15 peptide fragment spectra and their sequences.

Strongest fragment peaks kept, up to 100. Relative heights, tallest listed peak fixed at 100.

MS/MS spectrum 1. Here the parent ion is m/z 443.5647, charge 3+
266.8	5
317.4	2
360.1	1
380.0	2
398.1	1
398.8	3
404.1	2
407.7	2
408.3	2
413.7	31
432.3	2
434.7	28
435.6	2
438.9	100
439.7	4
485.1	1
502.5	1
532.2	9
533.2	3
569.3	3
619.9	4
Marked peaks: -
Candidate: (tmt)-SFVDQYGQR [90%]
Backbone bonds with an ion: 0 of 8 | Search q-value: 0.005 | Taxon: Mus musculus

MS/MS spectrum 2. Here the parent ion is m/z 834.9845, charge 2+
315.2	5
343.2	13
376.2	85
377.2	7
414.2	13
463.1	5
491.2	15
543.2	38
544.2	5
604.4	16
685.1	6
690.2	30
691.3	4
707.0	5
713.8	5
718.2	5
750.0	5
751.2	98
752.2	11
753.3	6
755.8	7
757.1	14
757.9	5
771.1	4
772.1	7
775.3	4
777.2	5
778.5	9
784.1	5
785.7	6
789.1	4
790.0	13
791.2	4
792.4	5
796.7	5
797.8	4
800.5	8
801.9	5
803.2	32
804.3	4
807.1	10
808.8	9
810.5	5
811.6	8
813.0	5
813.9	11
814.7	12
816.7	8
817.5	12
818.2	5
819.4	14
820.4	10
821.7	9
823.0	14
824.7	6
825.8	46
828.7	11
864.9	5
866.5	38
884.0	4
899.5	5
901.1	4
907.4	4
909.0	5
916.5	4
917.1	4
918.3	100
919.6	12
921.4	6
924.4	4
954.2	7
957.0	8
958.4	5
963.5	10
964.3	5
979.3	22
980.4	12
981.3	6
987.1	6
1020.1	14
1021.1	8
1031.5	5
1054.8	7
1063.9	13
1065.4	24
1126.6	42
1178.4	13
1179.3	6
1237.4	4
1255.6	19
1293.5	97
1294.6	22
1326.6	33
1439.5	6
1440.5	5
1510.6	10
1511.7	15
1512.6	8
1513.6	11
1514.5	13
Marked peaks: y1 (376.2), y2 (491.2), y3 (604.4), y4 (751.2), y5 (866.5), y6 (979.3), y7 (1126.6), y8 (1255.6), y9 (1326.6), b1 (343.2), b2 (414.2), b3 (543.2), b4 (690.2), b5 (803.2), b6 (918.3), b7 (1065.4), b8 (1178.4), b9 (1293.5), a1 (315.2), p-H2O++ (825.8), y1 M+1 (377.2), b3 M+1 (544.2), b4 M+1 (691.3), y4 M+1 (752.2), b5 M+1 (804.3), y6 M+1 (980.4), b8 M+1 (1179.3), b9 M+1 (1294.6)
Candidate: (tmt)-LAEFIDFLDK(tmt) [99%]
Backbone bonds with an ion: 9 of 9 | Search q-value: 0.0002 | Taxon: Mus musculus

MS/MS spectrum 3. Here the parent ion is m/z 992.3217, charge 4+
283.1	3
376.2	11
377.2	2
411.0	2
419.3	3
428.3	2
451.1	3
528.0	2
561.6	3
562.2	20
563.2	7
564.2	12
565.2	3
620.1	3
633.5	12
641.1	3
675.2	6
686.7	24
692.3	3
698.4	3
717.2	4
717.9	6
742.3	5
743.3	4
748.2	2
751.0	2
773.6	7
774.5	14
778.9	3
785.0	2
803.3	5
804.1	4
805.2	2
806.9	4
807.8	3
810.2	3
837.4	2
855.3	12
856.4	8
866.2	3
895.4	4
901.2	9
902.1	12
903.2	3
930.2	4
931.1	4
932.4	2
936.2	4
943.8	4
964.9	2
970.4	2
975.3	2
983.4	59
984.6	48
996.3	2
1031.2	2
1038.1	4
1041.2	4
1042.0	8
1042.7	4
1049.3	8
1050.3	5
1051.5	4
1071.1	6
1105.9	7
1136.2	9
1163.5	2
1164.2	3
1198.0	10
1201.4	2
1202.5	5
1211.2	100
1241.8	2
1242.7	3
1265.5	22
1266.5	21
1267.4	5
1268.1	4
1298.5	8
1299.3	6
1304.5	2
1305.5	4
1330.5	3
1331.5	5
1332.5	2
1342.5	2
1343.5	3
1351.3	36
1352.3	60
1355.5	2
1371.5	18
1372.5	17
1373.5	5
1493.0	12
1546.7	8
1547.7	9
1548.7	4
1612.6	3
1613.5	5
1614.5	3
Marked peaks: y1 (376.2), y2 (562.2), y3 (675.2), y4 (803.3), y9 (1371.5), y9++ (686.7), y13++ (901.2), y16++ (1042.0), y22++ (1351.3), b3 (528.0), b4 (641.1), b5 (742.3), b6 (855.3), b7 (983.4), b10 (1265.5), b10++ (633.5), b13 (1546.7), y26-NH3++ or y26-H2O++ (1547.7), y1 M+1 (377.2), y2 M+1 (563.2), b6 M+1 (856.4), b10 M+1 (1266.5), y9 M+1 (1372.5)
Candidate: (tmt)-QGLLTIQPGQPALPLQPLAQGMIPTELQQLWK(tmt) [99%]
Backbone bonds with an ion: 14 of 31 | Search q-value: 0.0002 | Taxon: Mus musculus

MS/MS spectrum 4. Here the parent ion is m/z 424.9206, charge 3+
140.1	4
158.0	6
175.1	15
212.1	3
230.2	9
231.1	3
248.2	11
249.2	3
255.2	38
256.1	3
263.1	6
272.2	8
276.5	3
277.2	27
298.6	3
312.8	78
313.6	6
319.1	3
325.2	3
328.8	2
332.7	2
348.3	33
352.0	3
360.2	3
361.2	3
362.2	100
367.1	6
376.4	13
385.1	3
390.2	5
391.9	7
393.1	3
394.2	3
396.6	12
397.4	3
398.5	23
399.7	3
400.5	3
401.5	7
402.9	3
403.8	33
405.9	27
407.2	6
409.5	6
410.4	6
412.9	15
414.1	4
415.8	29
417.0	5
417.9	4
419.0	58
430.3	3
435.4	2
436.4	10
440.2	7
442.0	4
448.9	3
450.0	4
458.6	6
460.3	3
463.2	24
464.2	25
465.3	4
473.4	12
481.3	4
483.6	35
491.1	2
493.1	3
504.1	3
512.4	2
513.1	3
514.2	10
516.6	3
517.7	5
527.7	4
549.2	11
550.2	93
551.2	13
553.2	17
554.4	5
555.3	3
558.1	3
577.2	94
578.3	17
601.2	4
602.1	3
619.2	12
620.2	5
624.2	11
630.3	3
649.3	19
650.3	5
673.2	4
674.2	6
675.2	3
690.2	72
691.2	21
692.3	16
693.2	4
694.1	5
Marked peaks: y1 (376.4), y2 (463.2), y3 (550.2), y4 (649.3), b2 (553.2), b2++ (277.2), b3 (624.2), b3++ (312.8), b4++ (362.2), b5++ (405.9), b5-H2O++ (396.6), p-H2O+++ (419.0), y3 M+1 (551.2), b2 M+1 (554.4), y4 M+1 (650.3)
Candidate: (tmt)-WHAVSSK(tmt) [98%]
Backbone bonds with an ion: 5 of 6 | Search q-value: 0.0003 | Taxon: Mus musculus

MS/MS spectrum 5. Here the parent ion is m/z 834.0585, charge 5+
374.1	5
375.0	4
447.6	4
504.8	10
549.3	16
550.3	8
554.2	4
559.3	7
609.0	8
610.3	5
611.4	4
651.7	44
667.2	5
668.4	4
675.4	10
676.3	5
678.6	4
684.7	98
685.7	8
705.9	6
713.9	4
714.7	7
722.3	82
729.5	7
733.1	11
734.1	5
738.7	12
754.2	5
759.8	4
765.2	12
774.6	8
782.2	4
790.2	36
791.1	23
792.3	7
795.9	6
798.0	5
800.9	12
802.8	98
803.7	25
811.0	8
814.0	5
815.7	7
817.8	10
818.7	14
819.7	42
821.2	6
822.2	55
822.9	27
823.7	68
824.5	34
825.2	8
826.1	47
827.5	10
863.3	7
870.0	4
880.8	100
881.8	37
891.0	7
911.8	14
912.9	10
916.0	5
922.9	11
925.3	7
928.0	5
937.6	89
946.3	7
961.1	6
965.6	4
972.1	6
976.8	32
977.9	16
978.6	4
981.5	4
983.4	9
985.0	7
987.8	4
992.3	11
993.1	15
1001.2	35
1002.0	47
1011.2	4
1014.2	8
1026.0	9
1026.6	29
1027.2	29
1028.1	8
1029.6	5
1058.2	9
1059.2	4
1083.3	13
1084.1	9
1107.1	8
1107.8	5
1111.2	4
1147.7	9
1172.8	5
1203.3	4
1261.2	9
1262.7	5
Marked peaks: y10++ (823.7), y12++ (937.6), y14++ (1058.2), y15++ (1107.8), b16++ (1026.6), b17++ (1083.3), b20++ (1261.2), b15++ or y21+++ (976.8)
Candidate: (tmt)-LTRPGSSYFNLNPFEVLQIDPEVTDEEIK(tmt)K(tmt) [90%]
Backbone bonds with an ion: 5 of 29 | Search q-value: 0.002 | Taxon: Mus musculus

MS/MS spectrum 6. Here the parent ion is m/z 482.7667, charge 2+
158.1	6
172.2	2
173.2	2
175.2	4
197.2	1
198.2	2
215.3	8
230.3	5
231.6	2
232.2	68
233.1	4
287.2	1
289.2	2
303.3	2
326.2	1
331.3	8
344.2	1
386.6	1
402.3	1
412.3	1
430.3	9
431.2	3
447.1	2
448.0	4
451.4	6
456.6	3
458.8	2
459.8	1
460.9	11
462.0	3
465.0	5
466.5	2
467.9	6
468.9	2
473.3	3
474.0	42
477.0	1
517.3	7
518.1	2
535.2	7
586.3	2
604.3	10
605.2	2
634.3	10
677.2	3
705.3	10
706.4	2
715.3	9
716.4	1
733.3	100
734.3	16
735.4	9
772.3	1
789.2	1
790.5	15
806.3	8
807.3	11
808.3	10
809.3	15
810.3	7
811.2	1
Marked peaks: y1 (175.2), y2 (232.2), y5 (535.2), y6 (634.3), b1 (331.3), b2 (430.3), b4 (604.3), b5 (733.3), b6 (790.5), y1-NH3 (158.1), b4-H2O (586.3), b5-H2O (715.3), a5 (705.3), p-H2O++ (474.0), b4 M+1 (605.2), b5-H2O M+1 (716.4), b5 M+1 (734.3)
Candidate: (tmt)-TVSSEGR [99%]
Backbone bonds with an ion: 5 of 6 | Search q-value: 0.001 | Taxon: Mus musculus

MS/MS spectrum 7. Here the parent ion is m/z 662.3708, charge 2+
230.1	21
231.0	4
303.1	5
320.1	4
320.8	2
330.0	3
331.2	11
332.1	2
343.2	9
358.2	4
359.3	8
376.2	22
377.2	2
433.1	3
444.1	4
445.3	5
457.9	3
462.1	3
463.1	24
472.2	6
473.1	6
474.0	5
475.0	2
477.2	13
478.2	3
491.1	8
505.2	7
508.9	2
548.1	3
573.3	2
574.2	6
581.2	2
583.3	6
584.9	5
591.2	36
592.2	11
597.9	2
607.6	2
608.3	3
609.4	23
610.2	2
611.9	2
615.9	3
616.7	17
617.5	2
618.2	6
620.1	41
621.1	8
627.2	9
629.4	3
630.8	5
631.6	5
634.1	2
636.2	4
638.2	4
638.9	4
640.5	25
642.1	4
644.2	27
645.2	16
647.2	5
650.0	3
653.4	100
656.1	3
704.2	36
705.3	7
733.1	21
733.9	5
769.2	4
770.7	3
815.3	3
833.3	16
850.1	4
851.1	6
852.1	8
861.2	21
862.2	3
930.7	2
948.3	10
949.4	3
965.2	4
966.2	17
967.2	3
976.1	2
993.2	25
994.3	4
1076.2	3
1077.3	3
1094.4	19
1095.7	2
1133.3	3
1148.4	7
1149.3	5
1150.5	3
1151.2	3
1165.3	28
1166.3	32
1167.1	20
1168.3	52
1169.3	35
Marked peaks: y1 (376.2), y2 (463.1), y3 (591.2), y4 (704.2), y5 (833.3), y6 (993.2), b1 (331.2), b2 (491.1), b3 (620.1), b4 (733.1), b5 (861.2), b6 (948.3), y3-NH3 (574.2), y5-H2O (815.3), p-H2O++ (653.4), y1 M+1 (377.2), y3 M+1 (592.2), b3 M+1 (621.1), y4 M+1 (705.3), b4 M+1 (733.9), b5 M+1 (862.2), b6 M+1 (949.4), y6 M+1 (994.3)
Candidate: (tmt)-TC(cam)EIQSK(tmt) [99%]
Backbone bonds with an ion: 6 of 6 | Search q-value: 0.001 | Taxon: Mus musculus

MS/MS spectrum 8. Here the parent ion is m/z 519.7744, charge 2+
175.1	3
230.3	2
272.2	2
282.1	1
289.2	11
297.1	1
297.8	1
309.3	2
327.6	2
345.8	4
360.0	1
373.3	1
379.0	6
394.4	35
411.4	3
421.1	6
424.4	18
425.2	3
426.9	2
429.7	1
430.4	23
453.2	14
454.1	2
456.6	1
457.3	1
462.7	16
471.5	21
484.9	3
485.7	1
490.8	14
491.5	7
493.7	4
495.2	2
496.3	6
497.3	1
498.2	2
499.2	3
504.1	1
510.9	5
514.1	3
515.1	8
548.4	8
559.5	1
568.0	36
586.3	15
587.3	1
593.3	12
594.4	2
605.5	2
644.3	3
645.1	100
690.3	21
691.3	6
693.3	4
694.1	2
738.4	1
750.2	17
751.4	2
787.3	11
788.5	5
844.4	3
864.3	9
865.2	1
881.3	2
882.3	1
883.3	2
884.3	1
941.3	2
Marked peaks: y1 (175.1), y3 (453.2), y4 (568.0), b3 (471.5), b4 (586.3), b6 (864.3), y2-H2O (272.2), p-H2O++ (510.9), y3 M+1 (454.1), b4 M+1 (587.3), b6 M+1 (865.2)
Candidate: (tmt)-AAVDYDR [85%]
Backbone bonds with an ion: 3 of 6 | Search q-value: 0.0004

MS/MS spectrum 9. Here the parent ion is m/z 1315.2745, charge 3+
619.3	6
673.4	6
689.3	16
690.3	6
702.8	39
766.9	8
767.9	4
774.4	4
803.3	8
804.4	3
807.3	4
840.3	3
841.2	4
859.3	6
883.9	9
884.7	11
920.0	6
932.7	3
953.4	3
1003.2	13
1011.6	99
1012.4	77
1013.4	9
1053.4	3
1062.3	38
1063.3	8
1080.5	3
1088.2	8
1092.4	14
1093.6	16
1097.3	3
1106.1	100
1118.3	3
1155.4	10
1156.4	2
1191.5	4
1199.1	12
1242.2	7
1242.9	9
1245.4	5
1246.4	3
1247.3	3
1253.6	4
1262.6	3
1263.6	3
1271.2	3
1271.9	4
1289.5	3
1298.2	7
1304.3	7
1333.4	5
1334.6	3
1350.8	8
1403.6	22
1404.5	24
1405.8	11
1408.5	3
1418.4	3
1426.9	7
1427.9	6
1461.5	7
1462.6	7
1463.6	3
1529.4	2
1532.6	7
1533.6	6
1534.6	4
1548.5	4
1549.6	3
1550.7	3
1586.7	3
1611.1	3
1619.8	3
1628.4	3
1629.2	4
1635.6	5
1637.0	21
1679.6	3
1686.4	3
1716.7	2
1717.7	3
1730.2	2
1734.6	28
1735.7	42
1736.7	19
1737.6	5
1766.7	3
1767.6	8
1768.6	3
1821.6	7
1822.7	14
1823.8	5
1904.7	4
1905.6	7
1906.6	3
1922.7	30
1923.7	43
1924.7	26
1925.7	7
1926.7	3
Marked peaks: y4 (689.3), y5 (803.3), y7 (1092.4), y8 (1191.5), y10 (1403.6), y11 (1532.6), y12 (1679.6), y13 (1766.7), y13++ (883.9), y16++ (1011.6), y17++ (1062.3), y19++ (1155.4), b5 (673.4), b10 (1245.4), b12 (1461.5), b13 (1548.5), b14 (1635.6), b15 (1734.6), b16 (1821.6), b17 (1922.7), y9-NH3 (1289.5), b15-H2O (1716.7), b8 or y16-NH3++ (1003.2), y4 M+1 (690.3), y5 M+1 (804.4), b10 M+1 (1246.4), y11 M+1 (1533.6), b13 M+1 (1549.6), b17 M+1 (1923.7)
Candidate: (tmt)-GEASVTNDNQSESSVSTPSASFEPDVC(cam)ENPESK(tmt) [99%]
Backbone bonds with an ion: 16 of 32 | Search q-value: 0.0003 | Taxon: Mus musculus

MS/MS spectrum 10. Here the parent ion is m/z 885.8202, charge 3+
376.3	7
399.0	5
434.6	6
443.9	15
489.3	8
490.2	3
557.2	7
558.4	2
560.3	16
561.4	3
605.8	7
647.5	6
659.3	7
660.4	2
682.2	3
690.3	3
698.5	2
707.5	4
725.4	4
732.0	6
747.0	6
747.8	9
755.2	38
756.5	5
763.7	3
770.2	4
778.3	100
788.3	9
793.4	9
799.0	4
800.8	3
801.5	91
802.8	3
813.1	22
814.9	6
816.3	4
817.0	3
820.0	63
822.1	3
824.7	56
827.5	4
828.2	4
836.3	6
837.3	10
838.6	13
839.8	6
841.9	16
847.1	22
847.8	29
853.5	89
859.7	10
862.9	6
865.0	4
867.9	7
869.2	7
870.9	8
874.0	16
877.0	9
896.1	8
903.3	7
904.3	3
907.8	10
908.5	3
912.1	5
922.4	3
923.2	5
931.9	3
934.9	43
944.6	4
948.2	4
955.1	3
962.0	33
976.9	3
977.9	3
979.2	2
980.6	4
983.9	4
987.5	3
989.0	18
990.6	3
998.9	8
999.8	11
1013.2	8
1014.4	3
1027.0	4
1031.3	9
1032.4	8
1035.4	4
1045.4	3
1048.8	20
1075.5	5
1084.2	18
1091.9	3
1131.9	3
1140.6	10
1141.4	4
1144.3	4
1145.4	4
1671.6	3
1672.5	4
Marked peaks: y1 (376.3), y2 (489.3), y3 (560.3), y7 (1031.3), b9++ (756.5), b10++ (813.1), b11++ (877.0), b12++ (934.9), b13++ (998.9), b14++ (1048.8), b15++ (1084.2), b16++ (1140.6), y14-H3PO4++ (870.9), b2-H2O (698.5), b4-H3PO4++ (443.9), b9-H3PO4++ (707.5), b14-H3PO4++ (999.8), b16-H3PO4++ (1091.9), b9-H2O++ or b9-NH3++ (747.8), y5 or y12++ (788.3), y15-H2O++ or y15-NH3++ (962.0), p-H3PO4+++ (853.5), y2 M+1 (490.2), y3 M+1 (561.4)
Candidate: (tmt)-K(tmt)ETS(ph)PETSLIQDEVALK(tmt) [95%]
Backbone bonds with an ion: 8 of 16 | Taxon: Mus musculus

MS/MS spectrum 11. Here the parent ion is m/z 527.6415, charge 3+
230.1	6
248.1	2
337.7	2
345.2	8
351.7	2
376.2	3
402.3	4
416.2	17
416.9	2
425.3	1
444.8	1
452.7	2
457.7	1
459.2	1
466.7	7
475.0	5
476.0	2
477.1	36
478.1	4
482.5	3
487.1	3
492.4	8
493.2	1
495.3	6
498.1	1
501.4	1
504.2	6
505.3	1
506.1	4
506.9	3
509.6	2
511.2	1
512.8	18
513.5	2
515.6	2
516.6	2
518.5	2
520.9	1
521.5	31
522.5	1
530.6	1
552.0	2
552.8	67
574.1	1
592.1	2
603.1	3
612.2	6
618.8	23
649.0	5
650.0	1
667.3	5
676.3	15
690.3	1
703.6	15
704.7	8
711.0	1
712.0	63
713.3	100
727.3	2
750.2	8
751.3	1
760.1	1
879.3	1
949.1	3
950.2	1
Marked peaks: y2 (477.1), y3 (592.1), y5 (750.2), y7++ (618.8), b1 (345.2), b2++ (351.7), b3++ (416.2), b4++ (466.7), b5++ (495.3), b6++ (552.8), b7++ (603.1), p-H2O+++ (521.5), y2 M+1 (478.1), y5 M+1 (751.3)
Candidate: (tmt)-DK(tmt)ETGDTK(tmt) [99%]
Backbone bonds with an ion: 7 of 7 | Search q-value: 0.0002 | Taxon: Mus musculus

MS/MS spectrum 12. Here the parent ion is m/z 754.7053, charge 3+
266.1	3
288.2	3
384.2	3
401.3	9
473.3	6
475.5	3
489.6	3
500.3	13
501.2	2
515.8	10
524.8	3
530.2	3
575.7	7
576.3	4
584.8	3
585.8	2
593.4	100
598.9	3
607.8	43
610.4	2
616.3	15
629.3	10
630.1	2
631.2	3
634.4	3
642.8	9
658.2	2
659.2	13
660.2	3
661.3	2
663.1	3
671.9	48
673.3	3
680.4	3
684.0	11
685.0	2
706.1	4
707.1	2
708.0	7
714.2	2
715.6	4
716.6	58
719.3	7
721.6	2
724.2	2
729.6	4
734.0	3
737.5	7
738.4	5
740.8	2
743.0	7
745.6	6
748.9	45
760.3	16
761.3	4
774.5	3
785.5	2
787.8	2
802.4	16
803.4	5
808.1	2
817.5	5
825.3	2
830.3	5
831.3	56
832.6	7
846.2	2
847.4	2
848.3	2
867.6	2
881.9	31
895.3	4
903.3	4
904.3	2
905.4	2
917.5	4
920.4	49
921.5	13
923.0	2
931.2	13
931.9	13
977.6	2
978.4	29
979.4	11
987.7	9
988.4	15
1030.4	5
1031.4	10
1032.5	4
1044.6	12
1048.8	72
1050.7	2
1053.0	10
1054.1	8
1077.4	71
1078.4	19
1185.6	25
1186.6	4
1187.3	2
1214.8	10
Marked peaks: y2 (288.2), y3 (401.3), y4 (500.3), y5 (629.3), y6 (760.3), y7 (920.4), y8++ (524.8), y9 (1185.6), y9++ (593.4), y10++ (642.8), y11++ (716.6), y13++ (802.4), y15++ (895.3), b2 (473.3), b3 (530.2), b4 (659.2), b6 (831.3), b7 (978.4), b8 (1077.4), b9++ (607.8), b10++ (671.9), b13++ (881.9), b14++ (931.2), b16++ (1044.6), y3-NH3 (384.2), y7-NH3 (903.3), y8-H2O++ (515.8), y16++ or b15++ (988.4), p-H2O+++ (748.9), y4 M+1 (501.2), y5 M+1 (630.1), b4 M+1 (660.2), y6 M+1 (761.3), y7-NH3 M+1 (904.3), y7 M+1 (921.5), b7 M+1 (979.4), b8 M+1 (1078.4), y9 M+1 (1186.6)
Candidate: (tmt)-GWGEGDFVHQC(cam)MEVLLR [99%]
Backbone bonds with an ion: 14 of 16 | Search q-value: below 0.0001 | Taxon: Mus musculus

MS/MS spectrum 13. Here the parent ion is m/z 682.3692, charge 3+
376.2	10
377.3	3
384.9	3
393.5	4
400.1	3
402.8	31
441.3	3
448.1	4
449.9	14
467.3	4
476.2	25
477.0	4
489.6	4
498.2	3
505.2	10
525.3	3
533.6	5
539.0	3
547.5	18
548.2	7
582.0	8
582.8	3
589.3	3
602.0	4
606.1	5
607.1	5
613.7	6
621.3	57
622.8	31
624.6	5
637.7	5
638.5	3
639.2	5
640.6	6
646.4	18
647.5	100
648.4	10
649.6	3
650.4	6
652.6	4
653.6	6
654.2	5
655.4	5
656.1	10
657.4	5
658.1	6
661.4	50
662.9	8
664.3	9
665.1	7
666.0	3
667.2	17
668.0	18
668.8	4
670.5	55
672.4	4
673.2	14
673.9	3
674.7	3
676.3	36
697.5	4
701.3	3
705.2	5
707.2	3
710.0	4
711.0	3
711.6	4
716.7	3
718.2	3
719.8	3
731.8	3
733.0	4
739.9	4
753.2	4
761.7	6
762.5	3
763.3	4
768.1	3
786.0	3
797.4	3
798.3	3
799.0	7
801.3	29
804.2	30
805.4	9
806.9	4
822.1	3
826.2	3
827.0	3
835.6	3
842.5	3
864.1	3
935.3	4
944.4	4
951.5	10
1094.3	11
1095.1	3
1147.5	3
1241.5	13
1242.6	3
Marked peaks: y1 (376.2), y2 (505.2), y5 (804.2), y5++ (402.8), y6 (951.5), y6++ (476.2), y8 (1147.5), y9++ (622.8), b5 (801.3), b6++ (449.9), b8++ (547.5), b9 (1241.5), b9++ (621.3), p-H2O+++ (676.3), y1 M+1 (377.3), y5 M+1 (805.4), b9 M+1 (1242.6)
Candidate: (tmt)-DINDNPPVFPTTEK(tmt) [99%]
Backbone bonds with an ion: 6 of 13 | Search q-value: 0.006 | Taxon: Mus musculus

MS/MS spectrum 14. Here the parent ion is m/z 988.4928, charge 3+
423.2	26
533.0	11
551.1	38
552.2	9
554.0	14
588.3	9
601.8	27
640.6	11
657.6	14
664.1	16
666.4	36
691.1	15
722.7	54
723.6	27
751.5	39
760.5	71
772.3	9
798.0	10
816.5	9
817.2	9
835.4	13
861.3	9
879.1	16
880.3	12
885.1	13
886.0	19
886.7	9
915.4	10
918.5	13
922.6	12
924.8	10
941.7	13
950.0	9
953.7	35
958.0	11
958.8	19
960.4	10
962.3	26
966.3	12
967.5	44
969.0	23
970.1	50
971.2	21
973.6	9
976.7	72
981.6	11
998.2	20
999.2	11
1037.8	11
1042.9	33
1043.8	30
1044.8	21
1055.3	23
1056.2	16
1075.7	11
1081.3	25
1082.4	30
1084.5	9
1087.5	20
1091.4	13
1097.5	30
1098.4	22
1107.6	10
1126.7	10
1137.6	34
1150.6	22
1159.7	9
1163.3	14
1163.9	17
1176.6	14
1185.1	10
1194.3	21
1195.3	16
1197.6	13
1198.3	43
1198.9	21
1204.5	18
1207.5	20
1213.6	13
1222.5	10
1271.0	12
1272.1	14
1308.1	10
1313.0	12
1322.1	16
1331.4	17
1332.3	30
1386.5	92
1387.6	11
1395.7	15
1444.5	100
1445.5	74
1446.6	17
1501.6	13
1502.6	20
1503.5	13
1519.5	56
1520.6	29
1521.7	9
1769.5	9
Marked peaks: y3 (423.2), y4 (551.1), y5 (664.1), y8 (966.3), y9 (1081.3), y10 (1194.3), y13 (1519.5), y13++ (760.5), b5 (835.4), b6 (998.2), b7 (1055.3), b9 (1331.4), b9++ (666.4), b10 (1444.5), b10++ (722.7), b13 (1769.5), b16++ (1042.9), b18++ (1150.6), b20++ (1271.0), b19-H2O++ (1198.3), y4 M+1 (552.2), b6 M+1 (999.2), b7 M+1 (1056.2), y10 M+1 (1195.3), b10 M+1 (1445.5), y13 M+1 (1520.6)
Candidate: (tmt)-QQYEGYGFEIPDILDSNTLQTFR [99%]
Backbone bonds with an ion: 12 of 22 | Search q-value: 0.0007 | Taxon: Mus musculus

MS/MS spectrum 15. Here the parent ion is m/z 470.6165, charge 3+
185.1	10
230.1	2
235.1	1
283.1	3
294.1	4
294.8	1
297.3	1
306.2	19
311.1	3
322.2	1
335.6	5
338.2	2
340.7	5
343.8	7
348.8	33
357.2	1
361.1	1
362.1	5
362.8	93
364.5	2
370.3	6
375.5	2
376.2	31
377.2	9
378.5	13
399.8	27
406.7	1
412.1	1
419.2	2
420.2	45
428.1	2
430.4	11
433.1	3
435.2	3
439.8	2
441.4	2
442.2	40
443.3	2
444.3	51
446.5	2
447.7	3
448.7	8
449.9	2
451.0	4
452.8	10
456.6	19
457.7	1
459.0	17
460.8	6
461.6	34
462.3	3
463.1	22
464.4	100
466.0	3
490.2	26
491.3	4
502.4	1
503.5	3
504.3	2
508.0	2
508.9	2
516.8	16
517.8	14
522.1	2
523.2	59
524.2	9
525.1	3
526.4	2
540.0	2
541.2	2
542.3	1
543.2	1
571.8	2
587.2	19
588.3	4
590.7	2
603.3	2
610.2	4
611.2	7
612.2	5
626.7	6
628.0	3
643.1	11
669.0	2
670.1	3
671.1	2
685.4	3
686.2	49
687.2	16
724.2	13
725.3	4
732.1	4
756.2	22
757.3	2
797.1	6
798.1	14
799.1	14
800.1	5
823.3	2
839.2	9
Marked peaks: y1 (376.2), y2 (523.2), y3 (686.2), y5++ (460.8), b2 (490.2), b3 (587.2), b4 (724.2), b4++ (362.8), b5++ (444.3), p-H2O+++ (464.4), b2 M+1 (491.3), y2 M+1 (524.2), b3 M+1 (588.3), y3 M+1 (687.2), b4 M+1 (725.3)
Candidate: (tmt)-FLPHYFK(tmt) [99%]
Backbone bonds with an ion: 5 of 6 | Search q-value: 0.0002 | Taxon: Mus musculus

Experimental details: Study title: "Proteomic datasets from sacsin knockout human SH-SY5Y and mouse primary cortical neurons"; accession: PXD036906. Origin (species): Mus musculus. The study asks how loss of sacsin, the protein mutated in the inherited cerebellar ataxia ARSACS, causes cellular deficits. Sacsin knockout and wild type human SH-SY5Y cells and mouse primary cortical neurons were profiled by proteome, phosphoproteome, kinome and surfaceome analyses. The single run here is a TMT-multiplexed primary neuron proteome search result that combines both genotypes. Cleaved with trypsin. Fragmentation technique: CID. The fragment scans are low resolution (about ±0.5 m/z).